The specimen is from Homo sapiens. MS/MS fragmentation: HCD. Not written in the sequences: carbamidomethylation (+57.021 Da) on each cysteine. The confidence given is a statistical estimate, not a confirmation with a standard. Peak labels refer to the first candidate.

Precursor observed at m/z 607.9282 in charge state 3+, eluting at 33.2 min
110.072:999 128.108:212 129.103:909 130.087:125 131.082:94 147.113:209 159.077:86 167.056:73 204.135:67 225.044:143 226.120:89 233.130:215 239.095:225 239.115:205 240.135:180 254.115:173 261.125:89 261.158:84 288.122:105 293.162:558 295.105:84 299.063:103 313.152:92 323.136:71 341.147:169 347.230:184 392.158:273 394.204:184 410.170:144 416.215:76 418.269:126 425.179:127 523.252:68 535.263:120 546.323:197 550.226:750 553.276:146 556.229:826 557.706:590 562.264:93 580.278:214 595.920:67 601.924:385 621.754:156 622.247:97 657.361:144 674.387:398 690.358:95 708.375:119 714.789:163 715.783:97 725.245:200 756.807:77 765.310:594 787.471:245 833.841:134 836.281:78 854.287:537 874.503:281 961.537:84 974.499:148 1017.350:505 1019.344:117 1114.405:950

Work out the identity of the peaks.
[(110.072, "immonium H"), (1114.405, "y9"), (556.229, "y14 3+"), (765.310, "y13 2+"), (293.162, "b2"), (854.287, "y7"), (1017.350, "y8"), (601.924, "precursor-H2O 3+"), (233.130, "int. PY-CO"), (580.278, "b5"), (128.108, "a1"), (239.115, "int. HT"), (714.789, "y12 2+"), (621.754, "y10 2+"), (833.841, "y14 2+"), (425.179, "int. HTGE"), (708.375, "b6"), (288.122, "int. TGE"), (690.358, "b6-H2O"), (131.082, "int. TG-CO"), (562.264, "b5-H2O"), (261.125, "int. PY"), (226.120, "b4 2+"), (159.077, "int. TG"), (836.281, "y7-H2O"), (416.215, "int. TGEK")]

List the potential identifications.
[Acetyl]-IHTGEKPYQCSECGN, 99%